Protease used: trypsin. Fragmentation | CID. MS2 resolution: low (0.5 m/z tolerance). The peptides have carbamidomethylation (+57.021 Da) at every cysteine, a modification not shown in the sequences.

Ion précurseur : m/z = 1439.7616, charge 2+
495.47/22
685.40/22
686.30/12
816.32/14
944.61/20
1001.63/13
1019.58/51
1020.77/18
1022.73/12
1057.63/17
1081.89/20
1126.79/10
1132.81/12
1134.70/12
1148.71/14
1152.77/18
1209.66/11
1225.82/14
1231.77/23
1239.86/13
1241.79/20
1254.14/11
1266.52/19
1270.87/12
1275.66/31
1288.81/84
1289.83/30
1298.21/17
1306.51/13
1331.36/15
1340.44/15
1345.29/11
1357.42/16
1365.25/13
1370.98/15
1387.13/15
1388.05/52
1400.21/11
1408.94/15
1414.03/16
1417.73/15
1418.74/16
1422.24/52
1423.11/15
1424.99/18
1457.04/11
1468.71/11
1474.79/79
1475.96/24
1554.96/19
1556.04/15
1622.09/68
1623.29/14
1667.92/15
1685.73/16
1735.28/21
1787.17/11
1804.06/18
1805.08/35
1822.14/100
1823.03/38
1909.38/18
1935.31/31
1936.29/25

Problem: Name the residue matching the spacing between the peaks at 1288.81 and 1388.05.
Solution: Peak-to-peak difference 99.24; matches valine (V), residue mass 99.07.

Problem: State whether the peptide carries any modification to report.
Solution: Yes, it has a heavy SILAC label on R18 and a heavy SILAC label on K25.

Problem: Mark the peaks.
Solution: 495.47 (y4), 1019.58 (y8), 1134.70 (y9 +D), 1231.77 (y10 +P), 1288.81 (y11 +G), 1388.05 (y12 +V), 1474.79 (y13 +S), 1622.09 (y14 +F), 1735.28 (y15 +I), 1822.14 (y16 +S), 1935.31 (y17 +I), 1081.89 (y19^2 +VQ), 1275.66 (y22^2 +LCN), 816.32 (b7), 944.61 (b8 +Q), 1057.63 (b9 +I), 1306.51 (b23^2), 1270.87 (y11-H2O), 1370.98 (y12-NH3), 1804.06 (y16-H2O), 1805.08 (y16-NH3), 1126.79 (b10-H2O), 1239.86 (b11-H2O), 1020.77 (y8 iso1), 1289.83 (y11 iso1), 1475.96 (y13 iso1), 1823.03 (y16 iso1), 1936.29 (y17 iso1)

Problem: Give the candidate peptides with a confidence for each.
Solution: ISELCNVQISIFSVGPDR(+10)EQTNLLK(+8) (confidence 99%)

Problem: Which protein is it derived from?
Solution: Adenylosuccinate synthetase (purA, P65884), residues 400 to 424.

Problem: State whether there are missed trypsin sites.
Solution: Missed cleavages: none.

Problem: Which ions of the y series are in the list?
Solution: y4, y8, y9, y10, y11, y12, y13, y14, y15, y16, y17, y19 and y22.